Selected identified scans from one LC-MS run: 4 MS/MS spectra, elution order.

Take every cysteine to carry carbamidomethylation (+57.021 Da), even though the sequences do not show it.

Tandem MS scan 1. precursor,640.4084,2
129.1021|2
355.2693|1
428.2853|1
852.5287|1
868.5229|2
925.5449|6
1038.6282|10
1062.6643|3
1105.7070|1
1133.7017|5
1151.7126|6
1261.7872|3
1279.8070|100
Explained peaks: 428.29: y_4, 868.52: y_9, 925.54: y_10 +G, 1038.63: y_11 +L, 1151.71: y_12 +L, 355.27: b_3 +KLL, 852.53: b_9, 1062.66: b_11 +PL, 1133.70: b_12 +A, 129.10: y_1-H2O, 1105.71: a_12, 1279.81: prec
Call: KLLGPSKGAPLAK
P(correct): 0.99
Modified residues: none
Molecular formula: C59H106N16O15
Calculated monoisotopic mass: 1278.8024 Da
Error: -0.1 ppm
Matched intensity: 98%
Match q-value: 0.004
Precursor neutral mass: 1278.802 Da

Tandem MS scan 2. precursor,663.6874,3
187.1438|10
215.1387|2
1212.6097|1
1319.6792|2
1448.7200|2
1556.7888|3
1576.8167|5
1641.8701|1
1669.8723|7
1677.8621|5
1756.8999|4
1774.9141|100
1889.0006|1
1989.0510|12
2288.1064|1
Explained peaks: 1319.68: y_11, 1448.72: y_12 +E, 1576.82: y_13 +K, 1677.86: y_14 +T, 1774.91: y_15 +P, 215.14: b_2 +TL, 1641.87: b_14, 1756.90: y_15-H2O, 187.14: a_2, 1989.05: prec
Call: TLPTKETIEQEKRSEIS
P(correct): 0.90
Modified residues: none
Molecular formula: C84H145N23O32
Calculated monoisotopic mass: 1988.0426 Da
Error: -1.1 ppm
Matched intensity: 92%
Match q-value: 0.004
Precursor neutral mass: 1988.040 Da

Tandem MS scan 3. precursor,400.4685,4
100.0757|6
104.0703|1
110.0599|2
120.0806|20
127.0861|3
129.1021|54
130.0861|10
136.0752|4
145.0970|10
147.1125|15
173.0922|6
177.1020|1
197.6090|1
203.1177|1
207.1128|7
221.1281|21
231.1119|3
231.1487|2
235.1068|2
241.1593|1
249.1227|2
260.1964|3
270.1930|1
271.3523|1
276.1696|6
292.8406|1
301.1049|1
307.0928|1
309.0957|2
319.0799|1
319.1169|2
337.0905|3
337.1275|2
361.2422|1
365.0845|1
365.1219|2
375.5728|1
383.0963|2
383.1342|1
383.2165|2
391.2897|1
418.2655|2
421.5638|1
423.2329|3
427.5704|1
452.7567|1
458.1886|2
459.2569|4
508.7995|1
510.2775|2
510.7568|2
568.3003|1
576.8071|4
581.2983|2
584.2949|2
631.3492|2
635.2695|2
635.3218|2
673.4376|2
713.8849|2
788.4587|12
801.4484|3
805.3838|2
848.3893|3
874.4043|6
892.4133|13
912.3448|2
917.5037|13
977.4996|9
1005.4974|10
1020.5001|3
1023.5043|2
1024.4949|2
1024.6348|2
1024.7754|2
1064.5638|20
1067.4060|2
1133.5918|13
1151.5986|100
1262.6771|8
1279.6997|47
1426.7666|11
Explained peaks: 147.11: y_1 +K, 260.20: y_2 +I, 361.24: y_3 +T, 418.27: y_4 +G, 673.44: y_6 +RV, 788.46: y_7 +D, 917.50: y_8 +E, 459.26: y_8²⁺, 1064.56: y_9 +F, 1151.60: y_10 +S, 1279.70: y_11 +K, 1426.77: y_12 +F, 713.88: y_12²⁺, 173.09: b_2 +AT, 129.10: y_1-H2O, 130.09: y_1-NH3, 1133.59: y_10-H2O, 1262.68: y_11-NH3, 631.35: y_11-H2O²⁺, 145.10: a_2, 207.11: internal SF-CO, 221.13: internal TF-CO, 231.11: internal TF-H2O, 235.11: internal SF, 249.12: internal TF, 276.17: internal FK, 120.08: imm. F
Call: ATFKSFEDRVGTIK
P(correct): 0.99
Modified residues: none
Molecular formula: C72H115N19O22
Calculated monoisotopic mass: 1597.8464 Da
Error: -0.9 ppm
Matched intensity: 74%
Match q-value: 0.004
Precursor neutral mass: 1597.845 Da

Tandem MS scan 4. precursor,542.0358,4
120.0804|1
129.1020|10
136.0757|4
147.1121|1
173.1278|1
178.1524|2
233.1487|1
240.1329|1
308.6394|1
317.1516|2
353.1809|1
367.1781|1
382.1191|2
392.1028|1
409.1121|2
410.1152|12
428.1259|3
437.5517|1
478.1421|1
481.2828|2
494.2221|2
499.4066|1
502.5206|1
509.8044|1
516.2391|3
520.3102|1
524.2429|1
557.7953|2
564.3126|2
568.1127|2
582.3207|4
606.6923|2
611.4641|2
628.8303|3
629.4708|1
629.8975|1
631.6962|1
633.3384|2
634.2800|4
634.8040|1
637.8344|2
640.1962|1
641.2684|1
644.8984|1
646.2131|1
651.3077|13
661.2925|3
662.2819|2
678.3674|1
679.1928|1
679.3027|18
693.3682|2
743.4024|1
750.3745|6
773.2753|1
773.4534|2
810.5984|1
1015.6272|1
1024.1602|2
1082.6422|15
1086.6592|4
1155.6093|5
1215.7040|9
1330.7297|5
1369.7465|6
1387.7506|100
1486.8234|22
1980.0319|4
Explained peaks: 233.15: y_2 +TL, 1015.63: y_9, 1086.66: y_10 +A, 1215.70: y_11 +E, 1330.73: y_12 +D, 1387.75: y_13 +G, 1486.82: y_14 +V, 1980.03: y_18, 516.24: b_5, 679.30: b_6 +Y, 1369.75: y_13-H2O, 661.29: b_6-H2O, 662.28: b_6-NH3, 651.31: a_6, 494.22: internal KDSY, 136.08: imm. Y
Call: GQKDSYVGDEAQSKRGILTL
P(correct): 0.90
Modified residues: none
Molecular formula: C92H153N27O33
Calculated monoisotopic mass: 2164.1124 Da
Error: +0.8 ppm
Matched intensity: 62%
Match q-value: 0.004
Precursor neutral mass: 2164.114 Da

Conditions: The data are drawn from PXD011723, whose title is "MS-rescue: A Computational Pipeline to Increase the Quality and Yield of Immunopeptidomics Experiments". The sample derives from Homo sapiens. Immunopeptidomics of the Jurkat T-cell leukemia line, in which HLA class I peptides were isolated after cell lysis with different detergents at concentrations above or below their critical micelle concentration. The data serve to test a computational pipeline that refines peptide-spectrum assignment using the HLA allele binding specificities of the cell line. The sample: strain: Jurkat; material: cells; health: T-cell acute lymphoblastic leukemia; treatment: lysis with Triton X-100; dose: 0.113% (w/v); detergent concentration: high relative to critical micelle concentration; extract: HLA class I immunoprecipitation (W6/32); fraction: pooled odd fractions. Protease digestion: not performed. Instrument used: Orbitrap Fusion Lumos.